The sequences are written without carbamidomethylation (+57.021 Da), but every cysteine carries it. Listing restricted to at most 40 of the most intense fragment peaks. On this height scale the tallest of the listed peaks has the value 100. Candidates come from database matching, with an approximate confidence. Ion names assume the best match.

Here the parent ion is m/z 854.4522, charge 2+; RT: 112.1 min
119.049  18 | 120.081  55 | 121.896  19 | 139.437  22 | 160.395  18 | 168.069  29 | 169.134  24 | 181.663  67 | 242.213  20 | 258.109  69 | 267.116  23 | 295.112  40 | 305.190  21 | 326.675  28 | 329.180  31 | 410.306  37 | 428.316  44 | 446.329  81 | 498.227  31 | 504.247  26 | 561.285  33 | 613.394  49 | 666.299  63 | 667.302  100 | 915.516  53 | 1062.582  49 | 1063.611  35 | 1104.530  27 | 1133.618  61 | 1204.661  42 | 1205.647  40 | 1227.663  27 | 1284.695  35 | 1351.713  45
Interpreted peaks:
120.081 → F immonium
258.109 → b3
504.247 → b5
915.516 → y8
1062.582 → y9
1133.618 → y10
1204.661 → y11
1351.713 → y12
Assignment: AADVFAAFGENIELLK
Chance of being right: 90%
Elemental formula: C79H122N18O24; Calculated monoisotopic mass: 1706.8879 Da; Precursor mass error: +1.1 ppm; Matched intensity: 29%; Bond coverage: 6 of 15; Measured neutral mass: 1706.890 Da

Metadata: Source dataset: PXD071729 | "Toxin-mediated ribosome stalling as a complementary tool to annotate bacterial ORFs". Sample species: Mycobacterium tuberculosis H37Rv. Proteins were proteolysed with trypsin. Mass spectrometer used: Orbitrap Eclipse.